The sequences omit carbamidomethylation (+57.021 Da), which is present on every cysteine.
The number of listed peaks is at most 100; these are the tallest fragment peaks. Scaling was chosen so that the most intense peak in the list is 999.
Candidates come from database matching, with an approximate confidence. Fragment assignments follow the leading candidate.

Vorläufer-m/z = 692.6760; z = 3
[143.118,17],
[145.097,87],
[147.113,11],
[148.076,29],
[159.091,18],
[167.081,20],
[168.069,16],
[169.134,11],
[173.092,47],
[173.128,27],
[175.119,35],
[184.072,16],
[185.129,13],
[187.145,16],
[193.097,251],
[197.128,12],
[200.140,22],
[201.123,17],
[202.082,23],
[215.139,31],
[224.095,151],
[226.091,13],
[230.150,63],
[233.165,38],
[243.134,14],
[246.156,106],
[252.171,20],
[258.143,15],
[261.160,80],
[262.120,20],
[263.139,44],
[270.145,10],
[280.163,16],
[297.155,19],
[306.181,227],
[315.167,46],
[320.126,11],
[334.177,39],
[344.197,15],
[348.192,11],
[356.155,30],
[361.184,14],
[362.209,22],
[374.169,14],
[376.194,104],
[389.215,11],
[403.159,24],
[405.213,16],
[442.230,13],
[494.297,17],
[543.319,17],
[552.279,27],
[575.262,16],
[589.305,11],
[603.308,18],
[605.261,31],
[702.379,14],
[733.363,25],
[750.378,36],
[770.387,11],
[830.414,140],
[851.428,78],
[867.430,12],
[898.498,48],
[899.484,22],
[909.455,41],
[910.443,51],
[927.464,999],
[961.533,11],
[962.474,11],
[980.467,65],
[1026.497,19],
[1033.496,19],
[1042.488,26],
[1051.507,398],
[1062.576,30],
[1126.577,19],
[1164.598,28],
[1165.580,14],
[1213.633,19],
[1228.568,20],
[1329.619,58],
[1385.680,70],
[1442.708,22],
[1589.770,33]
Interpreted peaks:
m/z 145.097: a2
m/z 159.091: immonium W
m/z 173.092: b2
m/z 173.128: int(SI-CO)
m/z 175.119: y1
m/z 184.072: int(NS-H2O)
m/z 187.145: int(LT-CO)
m/z 197.128: int(LT-H2O)
m/z 201.123: int(SI)
m/z 202.082: int(NS)
m/z 215.139: int(LT)
m/z 233.165: int(IF-CO)
m/z 261.160: int(IF)
m/z 297.155: int(NSI-H2O)
m/z 315.167: int(NSI)
m/z 344.197: int(FLT-H2O)
m/z 348.192: int(SIF)
m/z 356.155: b4-H2O
m/z 362.209: int(FLT)
m/z 374.169: b4
m/z 376.194: y4
m/z 403.159: int(TWD)
m/z 552.279: int(PPKND)
m/z 605.261: y6
m/z 733.363: y7
m/z 830.414: y8
m/z 909.455: y9-H2O
m/z 910.443: y9-NH3
m/z 927.464: y9
m/z 1042.488: y10
m/z 1228.568: y11
m/z 1329.619: y12
m/z 1442.708: y13
m/z 1589.770: y14
Peptide: TANSIFLTWDPPKNDGGSR
Estimated probability: 0.99
PTMs: none
Monoisotopic mass: 2075.0072 Da
Precursor mass error: -0.5 ppm
Share of listed intensity explained: 50%
Backbone bonds with an ion: 13 of 18
Source protein: Titin (Ttn, A2ASS6)
Residues: 15389-15407
Species: Mus musculus
Neutral mass: 2075.006 Da

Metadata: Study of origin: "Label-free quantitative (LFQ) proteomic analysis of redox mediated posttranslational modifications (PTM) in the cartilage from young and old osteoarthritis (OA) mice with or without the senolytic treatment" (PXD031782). Taxonomy: Mus musculus. Recorded for this sample: strain: C57BL/6; material: knee joint cartilage; health: osteoarthritis (anterior cruciate ligament transection). The enzyme used for digestion was trypsin. The mass spectrometer was Q Exactive HF.